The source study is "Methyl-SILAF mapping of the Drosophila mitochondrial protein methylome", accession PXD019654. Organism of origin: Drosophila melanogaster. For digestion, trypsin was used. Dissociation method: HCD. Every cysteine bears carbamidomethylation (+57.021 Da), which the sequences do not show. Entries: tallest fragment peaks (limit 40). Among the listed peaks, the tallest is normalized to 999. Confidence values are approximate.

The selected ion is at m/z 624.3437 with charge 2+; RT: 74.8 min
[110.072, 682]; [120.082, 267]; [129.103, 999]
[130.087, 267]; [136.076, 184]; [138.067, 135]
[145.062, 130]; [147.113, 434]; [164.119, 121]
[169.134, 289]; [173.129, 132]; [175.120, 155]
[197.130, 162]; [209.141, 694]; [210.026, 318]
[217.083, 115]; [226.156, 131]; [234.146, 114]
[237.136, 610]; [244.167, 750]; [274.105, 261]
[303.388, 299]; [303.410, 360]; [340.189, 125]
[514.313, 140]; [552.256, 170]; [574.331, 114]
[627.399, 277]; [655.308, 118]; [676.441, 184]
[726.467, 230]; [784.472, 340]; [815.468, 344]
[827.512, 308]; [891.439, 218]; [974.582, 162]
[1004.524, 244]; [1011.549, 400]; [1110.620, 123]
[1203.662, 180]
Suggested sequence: HVSGGNPLEIPK
Conf.: confident
Modified residues: none
Precursor error: +4.7 ppm
Intensity explained: 53%
Bonds covered: 6 of 11
Protein's organism: Drosophila melanogaster
Precursor neutral mass: 1246.673 Da
What each peak is: 147.113 [y1], 244.167 [y2], 1011.549 [y10], 1110.620 [y11], 237.136 [b2], 552.256 [b6], 891.439 [b9], 1004.524 [b10], 129.103 [y1-H2O], 130.087 [y1-NH3], 226.156 [y2-H2O], 209.141 [a2], 145.062 [internal-SG], 340.189 [internal-PLE], 110.072 [immonium H]